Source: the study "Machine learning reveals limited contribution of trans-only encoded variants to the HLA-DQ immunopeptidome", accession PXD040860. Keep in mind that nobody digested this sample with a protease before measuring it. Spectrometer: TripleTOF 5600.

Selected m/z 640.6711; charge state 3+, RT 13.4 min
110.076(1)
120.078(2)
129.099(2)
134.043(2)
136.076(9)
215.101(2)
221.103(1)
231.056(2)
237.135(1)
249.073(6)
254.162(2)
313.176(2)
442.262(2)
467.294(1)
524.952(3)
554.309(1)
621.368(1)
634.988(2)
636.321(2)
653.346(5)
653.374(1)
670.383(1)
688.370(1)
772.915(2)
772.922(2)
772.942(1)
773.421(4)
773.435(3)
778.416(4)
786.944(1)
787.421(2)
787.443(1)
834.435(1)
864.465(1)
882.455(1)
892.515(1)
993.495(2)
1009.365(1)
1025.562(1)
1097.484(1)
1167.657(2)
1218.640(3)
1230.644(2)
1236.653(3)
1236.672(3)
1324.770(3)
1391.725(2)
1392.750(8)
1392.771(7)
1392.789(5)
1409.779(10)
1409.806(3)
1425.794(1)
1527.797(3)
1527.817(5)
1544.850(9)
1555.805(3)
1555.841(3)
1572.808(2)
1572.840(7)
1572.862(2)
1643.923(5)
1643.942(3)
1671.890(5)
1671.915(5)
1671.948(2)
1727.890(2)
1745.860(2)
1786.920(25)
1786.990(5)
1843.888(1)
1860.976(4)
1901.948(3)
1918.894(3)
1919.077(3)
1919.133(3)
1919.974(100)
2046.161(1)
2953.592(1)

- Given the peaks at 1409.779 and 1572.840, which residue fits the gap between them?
  The spacing of 163.061 matches tyrosine (Y), whose residue mass is 163.063.

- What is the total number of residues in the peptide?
  17 residues in total.

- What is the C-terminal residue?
  That is aspartate (D).

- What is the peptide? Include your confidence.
  RPGRGEPRFISVGYVDD
Confidence: confident
Not ruled out: none close

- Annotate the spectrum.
  120.078 is Imm-F | 134.043 is y1 | 136.076 is Imm-Y | 231.056 is y2-H2O | 237.135 is b2-NH3 | 249.073 is y2 | 254.162 is b2 | 467.294 is b4 | 634.988 is p-NH3 3+ | 636.321 is b6-NH3 | 653.346 is b6 | 778.416 is b14-NH3 2+ | 786.944 is b14 2+ | 787.443 is b14 2+ isotope | 882.455 is y16 2+ | 1236.653 is b11-NH3 | 1391.725 is b13-H2O | 1392.750 is b13-NH3 | 1409.779 is b13 | 1544.850 is a14 | 1555.805 is b14-NH3 | 1572.840 is b14 | 1643.923 is a15 | 1671.915 is b15 | 1745.860 is y16-H2O | 1786.920 is b16 | 1919.974 is p

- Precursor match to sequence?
  The m/z should be 640.6623 in theory, so the error is +13.8 ppm.

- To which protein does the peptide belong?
  HLA class I histocompatibility antigen, B alpha chain (HLA-B, P01889), residues 38 to 54; the same sequence is also encoded elsewhere (other genes: 2).

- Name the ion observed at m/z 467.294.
  m/z 467.294 is due to b4, that is, the first 4 residues (RPGR), charge 1+.